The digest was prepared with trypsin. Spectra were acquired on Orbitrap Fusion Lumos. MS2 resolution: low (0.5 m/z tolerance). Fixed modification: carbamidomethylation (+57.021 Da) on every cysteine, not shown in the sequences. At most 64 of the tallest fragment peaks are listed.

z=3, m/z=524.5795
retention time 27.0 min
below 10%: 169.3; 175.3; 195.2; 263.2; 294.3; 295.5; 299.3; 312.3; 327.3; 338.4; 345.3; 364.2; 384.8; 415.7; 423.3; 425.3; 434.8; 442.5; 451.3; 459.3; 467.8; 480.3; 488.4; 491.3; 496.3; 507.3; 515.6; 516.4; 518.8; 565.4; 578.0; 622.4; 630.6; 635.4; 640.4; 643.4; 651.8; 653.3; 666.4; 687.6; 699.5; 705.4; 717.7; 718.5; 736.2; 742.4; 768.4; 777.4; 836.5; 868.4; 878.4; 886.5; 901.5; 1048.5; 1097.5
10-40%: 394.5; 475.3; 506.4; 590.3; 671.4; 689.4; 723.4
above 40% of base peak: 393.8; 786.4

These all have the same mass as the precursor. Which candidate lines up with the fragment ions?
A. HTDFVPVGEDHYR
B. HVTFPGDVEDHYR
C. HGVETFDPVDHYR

HGVETFDPVDHYR (C).

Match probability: 0.99
Ion assignments:
ion	m/z
y1 +R	175.3
y2 +Y	338.4
y3 +H	475.3
y4 +D	590.3
y5 +V	689.4
y7 +DP	901.5
y7^2	451.3
y8 +F	1048.5
b2 +HG	195.2
b3 +V	294.3
b4 +E	423.3
b6 +TF	671.4
b10	1097.5
b12^2 +HY	699.5
b5-18	506.4
b6-18	653.3
y6^2 or b7^2	393.8
b7-18 or y6-18	768.4
y6 or b7	786.4
b5-18 M+1	507.3